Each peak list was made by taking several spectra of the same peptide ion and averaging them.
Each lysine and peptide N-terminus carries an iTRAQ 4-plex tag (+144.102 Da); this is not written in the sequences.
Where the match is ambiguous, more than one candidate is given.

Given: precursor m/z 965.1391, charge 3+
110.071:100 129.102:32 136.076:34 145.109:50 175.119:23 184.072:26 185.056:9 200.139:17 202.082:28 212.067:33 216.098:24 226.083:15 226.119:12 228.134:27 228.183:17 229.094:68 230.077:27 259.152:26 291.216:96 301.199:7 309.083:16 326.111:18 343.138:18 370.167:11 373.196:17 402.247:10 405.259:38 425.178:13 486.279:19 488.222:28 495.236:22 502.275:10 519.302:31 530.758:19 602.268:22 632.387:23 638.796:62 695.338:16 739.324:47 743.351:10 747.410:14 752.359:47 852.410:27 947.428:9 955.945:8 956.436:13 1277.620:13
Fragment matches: 291.216 (y1 +K) | 405.259 (y2 +N) | 519.302 (y3 +N) | 632.387 (y4 +I) | 747.410 (y5 +D) | 1277.620 (y10) | 259.152 (b1 +N) | 373.196 (b2 +N) | 488.222 (b3 +D) | 602.268 (b4 +N) | 739.324 (b5 +H) | 370.167 (b5^2) | 852.410 (b6 +I) | 495.236 (b7^2 +H) | 530.758 (b8^2 +A) | 638.796 (b10^2 +TD) | 695.338 (b11^2 +I) | 752.359 (b12^2 +N) | 502.275 (y3-NH3) | 743.351 (b12-H2O^2) | 184.072 (int. SN-H2O) | 200.139 (int. IN-CO) | 202.082 (int. SN) | 228.134 (int. IN) | 229.094 (int. NN) | 230.077 (int. ND) | 425.178 (int. HATD) | 110.071 (imm H) | 145.109 (intact tag)
Proposed sequence: NNDNHIHATDINISNSNQDINNK 99%
Modified residues: only the fixed ones
Intensity explained: 75%
Order taken from the database: T9-D10, S14-Q18

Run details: The sample was sourced from Plasmodium falciparum. Dissociation method: HCD.